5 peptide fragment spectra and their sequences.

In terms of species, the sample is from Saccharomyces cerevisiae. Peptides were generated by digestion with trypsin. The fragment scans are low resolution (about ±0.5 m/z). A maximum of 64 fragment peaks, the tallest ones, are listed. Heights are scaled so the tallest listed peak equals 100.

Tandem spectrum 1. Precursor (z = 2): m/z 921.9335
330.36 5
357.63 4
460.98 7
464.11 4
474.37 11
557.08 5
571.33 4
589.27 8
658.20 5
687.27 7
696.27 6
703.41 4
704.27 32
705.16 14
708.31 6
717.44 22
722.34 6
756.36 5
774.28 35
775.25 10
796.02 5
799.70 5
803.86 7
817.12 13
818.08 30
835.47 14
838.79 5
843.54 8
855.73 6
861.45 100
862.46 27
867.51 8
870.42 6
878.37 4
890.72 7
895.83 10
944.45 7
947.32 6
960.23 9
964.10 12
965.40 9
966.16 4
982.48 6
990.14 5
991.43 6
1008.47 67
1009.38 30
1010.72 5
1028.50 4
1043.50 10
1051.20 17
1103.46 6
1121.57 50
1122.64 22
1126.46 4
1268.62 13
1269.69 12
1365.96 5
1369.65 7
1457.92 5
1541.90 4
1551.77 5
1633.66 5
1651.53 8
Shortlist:
- SEDENFLFSGGADSLVR (prob. 99%)
Mods: none
Backbone bonds with an ion: 9 of 16
Cleavage: one end was not made by the enzyme
Ions assigned: y4 = 474.37; b5-H2O = 557.08; y5-H2O = 571.33; y5 = 589.27; b6-H2O = 704.27; y7 = 717.44; b6 = 722.34; y8 = 774.28; y8 M+1 = 775.25; b7 = 835.47; y9 = 861.45; y9 M+1 = 862.46; y16²⁺ = 878.37; b8-NH3 = 965.40; b8 = 982.48; y10-NH3 = 991.43; y10 = 1008.47; y10 M+1 = 1009.38; y11 = 1121.57; y11 M+1 = 1122.64; b10 = 1126.46; y12 = 1268.62; y12 M+1 = 1269.69; b13 = 1369.65; b15-H2O = 1551.77

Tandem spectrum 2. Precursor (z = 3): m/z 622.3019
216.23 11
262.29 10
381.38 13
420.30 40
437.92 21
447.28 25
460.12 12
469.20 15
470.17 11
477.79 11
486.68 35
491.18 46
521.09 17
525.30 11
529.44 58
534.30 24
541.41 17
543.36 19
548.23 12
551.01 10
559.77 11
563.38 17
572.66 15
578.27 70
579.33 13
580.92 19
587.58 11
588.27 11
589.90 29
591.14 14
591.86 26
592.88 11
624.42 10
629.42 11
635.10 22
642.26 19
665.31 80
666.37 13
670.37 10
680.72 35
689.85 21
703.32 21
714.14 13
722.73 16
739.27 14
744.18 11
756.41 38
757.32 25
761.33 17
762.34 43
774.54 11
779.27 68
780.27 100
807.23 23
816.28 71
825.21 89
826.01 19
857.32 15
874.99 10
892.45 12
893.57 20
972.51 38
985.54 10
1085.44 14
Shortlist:
- SKPSSPTATDIN[Deamidated]SSASASR (prob. 90%)
- SKPSSPTATDINSSASASR with an M+1 precursor (prob. 5%)
A deamidated peptide is hard to tell from a heavier isotope of the unmodified one.
Mods: deamidation on N12
Backbone bonds with an ion: 11 of 18
Ions assigned, assuming the first: b2 = 216.23; y2 = 262.29; y4 = 420.30; y9²⁺ = 447.28; b5-H2O = 469.20; b10²⁺ = 486.68; y5 = 491.18; b11²⁺ = 543.36; y6 = 578.27; y6 M+1 = 579.33; y7 = 665.31; y7 M+1 = 666.37; y14²⁺ = 689.85; b8-NH3 = 739.27; b8 = 756.41; y8 = 780.27; y17²⁺ = 825.21; b9 = 857.32; y9 = 893.57; b10 = 972.51; b11 = 1085.44

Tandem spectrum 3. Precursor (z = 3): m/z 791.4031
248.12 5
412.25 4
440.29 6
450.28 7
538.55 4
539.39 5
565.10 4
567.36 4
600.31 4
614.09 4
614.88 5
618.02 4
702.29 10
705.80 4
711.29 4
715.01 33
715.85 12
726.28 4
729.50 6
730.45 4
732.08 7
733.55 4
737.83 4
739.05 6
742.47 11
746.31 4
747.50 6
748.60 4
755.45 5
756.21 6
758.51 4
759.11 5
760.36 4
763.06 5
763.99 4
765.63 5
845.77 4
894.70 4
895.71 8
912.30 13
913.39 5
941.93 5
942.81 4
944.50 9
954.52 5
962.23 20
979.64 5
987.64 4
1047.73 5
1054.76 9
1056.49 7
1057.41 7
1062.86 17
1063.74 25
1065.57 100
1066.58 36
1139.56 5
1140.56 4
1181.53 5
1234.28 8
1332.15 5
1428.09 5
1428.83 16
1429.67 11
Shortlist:
- NKPGWVVYPPPPKPSYN[Deamidated]SDTK (prob. 98%)
Mods: deamidation on N17
Backbone bonds with an ion: 6 of 20
Ions assigned: y2 = 248.12; y4 = 450.28; y11²⁺ = 618.02; y6-NH3 = 711.29; y13²⁺ = 715.01; y16²⁺ or b16-H2O²⁺ = 895.71; y8 = 912.30; y8 M+1 = 913.39; b8 = 944.50; b17²⁺ = 962.23; b19²⁺ = 1062.86; y19²⁺ = 1065.57; y13 = 1428.83; y13 M+1 = 1429.67

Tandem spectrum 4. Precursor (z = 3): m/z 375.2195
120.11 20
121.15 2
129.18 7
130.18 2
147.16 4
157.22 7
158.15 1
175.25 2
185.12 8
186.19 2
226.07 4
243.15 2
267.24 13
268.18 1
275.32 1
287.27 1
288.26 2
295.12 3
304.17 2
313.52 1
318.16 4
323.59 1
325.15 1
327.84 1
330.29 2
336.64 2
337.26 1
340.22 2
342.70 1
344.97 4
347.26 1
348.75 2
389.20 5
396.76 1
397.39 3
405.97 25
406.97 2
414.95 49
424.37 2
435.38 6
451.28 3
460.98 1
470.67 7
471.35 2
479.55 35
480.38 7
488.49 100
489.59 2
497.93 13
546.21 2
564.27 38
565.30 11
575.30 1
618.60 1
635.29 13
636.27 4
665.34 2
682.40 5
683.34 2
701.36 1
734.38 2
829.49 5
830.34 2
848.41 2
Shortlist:
- FFRPSVNKK with an M+1 precursor (prob. 99%)
Mods: none
Backbone bonds with an ion: 7 of 8
Ions assigned: immonium F = 120.11; y1 = 147.16; b3²⁺ = 226.07; a2 = 267.24; b2 = 295.12; b5²⁺ = 318.16; y3 = 389.20; y7-H2O²⁺ = 405.97; y7²⁺ = 414.95; b3 = 451.28; y8²⁺ = 488.49; b5 = 635.29; b5 M+1 = 636.27; b7 = 848.41

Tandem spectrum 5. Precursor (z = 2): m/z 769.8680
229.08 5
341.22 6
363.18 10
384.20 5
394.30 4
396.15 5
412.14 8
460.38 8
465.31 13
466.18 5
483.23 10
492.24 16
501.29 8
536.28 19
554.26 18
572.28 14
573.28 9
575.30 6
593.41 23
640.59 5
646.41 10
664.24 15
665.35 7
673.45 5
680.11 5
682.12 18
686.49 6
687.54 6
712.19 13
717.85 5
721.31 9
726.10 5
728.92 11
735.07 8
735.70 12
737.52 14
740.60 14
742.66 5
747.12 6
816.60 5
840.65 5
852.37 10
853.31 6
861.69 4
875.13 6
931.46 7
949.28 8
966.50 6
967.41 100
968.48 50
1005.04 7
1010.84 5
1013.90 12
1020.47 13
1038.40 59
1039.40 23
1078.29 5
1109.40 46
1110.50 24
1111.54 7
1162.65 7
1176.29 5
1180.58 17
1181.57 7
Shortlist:
- ASTVAAAN[Deamidated]STATETSR (prob. 95%)
Mods: deamidation on N8
Backbone bonds with an ion: 9 of 15
Ions assigned: b4-H2O = 341.22; y3 = 363.18; b5-H2O = 412.14; b6-H2O = 483.23; y4 = 492.24; b6 = 501.29; b7-H2O = 554.26; b7 = 572.28; y5-H2O = 575.30; y5 = 593.41; y6 = 664.24; y6 M+1 = 665.35; y8 = 852.37; y8 M+1 = 853.31; y9 = 967.41; y9 M+1 = 968.48; y10-H2O = 1020.47; y10 = 1038.40; y10 M+1 = 1039.40; y11 = 1109.40; y11 M+1 = 1110.50; y12-H2O = 1162.65; y12 = 1180.58; y12 M+1 = 1181.57